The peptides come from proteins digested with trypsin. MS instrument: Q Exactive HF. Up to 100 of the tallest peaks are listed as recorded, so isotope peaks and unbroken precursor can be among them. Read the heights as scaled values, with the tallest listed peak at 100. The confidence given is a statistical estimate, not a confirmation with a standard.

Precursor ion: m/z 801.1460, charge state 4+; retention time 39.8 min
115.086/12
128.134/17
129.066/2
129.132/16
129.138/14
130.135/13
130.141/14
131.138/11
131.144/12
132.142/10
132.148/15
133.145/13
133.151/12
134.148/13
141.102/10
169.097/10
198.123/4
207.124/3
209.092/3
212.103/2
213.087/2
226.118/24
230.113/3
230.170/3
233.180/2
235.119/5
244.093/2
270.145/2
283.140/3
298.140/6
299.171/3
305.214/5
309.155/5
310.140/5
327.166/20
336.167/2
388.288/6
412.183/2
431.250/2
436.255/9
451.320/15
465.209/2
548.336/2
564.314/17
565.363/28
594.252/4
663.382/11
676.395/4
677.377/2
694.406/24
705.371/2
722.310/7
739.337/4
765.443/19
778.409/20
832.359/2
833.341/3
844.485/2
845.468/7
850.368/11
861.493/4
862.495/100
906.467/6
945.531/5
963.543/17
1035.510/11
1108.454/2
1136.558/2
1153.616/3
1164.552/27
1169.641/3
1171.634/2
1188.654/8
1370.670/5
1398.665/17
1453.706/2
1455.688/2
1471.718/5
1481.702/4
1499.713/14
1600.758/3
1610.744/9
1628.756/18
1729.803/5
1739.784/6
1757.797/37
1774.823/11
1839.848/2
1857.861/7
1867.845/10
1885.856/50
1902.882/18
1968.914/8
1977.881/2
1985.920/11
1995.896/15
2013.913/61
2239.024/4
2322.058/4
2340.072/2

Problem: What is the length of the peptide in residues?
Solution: 22 residues long.

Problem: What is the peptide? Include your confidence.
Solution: [TMTpro]-MQVDQEEPHTEEQQPQTPAENK[TMTpro], 99%

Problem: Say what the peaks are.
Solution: reporter 128.134 | reporter 129.132 | reporter 129.138 | reporter 130.135 | reporter 130.141 | reporter 131.138 | reporter 131.144 | reporter 132.142 | reporter 132.148 | reporter 133.145 | reporter 133.151 | reporter 134.148 | int(PA-CO) 141.102 | int(PA) 169.097 | int(QP-CO) 198.123 | int(PH-CO) 207.124 | int(QT-H2O) 212.103 | int(QP) 226.118 | int(QT) 230.113 | int(PH) 235.119 | int(DQ) 244.093 | int(TPA) 270.145 | int(PAE) 298.140 | whole tag 305.214 | int(PQT-H2O) 309.155 | int(PQT) 327.166 | int(PHT) 336.167 | int(PAEN) 412.183 | b1 436.255 | y1 451.320 | int(EPHT) 465.209 | y2-NH3 548.336 | b2 564.314 | y2 565.363 | int(PHTEE) 594.252 | b3 663.382 | y3-H2O 676.395 | y3-NH3 677.377 | y3 694.406 | int(PHTEEQ) 722.310 | y4 765.443 | b4 778.409 | y5-H2O 844.485 | y5-NH3 845.468 | y5 862.495 | b5 906.467 | y6-H2O 945.531 | y6 963.543 | b6 1035.510 | a7 1136.558 | b7 1164.552 | y8-NH3 1171.634 | y8 1188.654 | a9 1370.670 | b9 1398.665 | a10 1471.718 | b10-H2O 1481.702 | b10 1499.713 | a11 1600.758 | b11-H2O 1610.744 | b11 1628.756 | a12 1729.803 | b12-H2O 1739.784 | b12 1757.797 | a13 1857.861 | b13-H2O 1867.845 | b13 1885.856 | a14 1985.920 | b14-H2O 1995.896 | b14 2013.913 | b16 2239.024 | b17-H2O 2322.058 | b17 2340.072

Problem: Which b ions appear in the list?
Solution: b1, b2, b3, b4, b5, b6, b7, b9, b10, b11, b12, b13, b14, b16 and b17.

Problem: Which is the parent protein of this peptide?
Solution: Heat shock 70 kDa protein 4 (Hspa4, O88600), residues 522 to 543.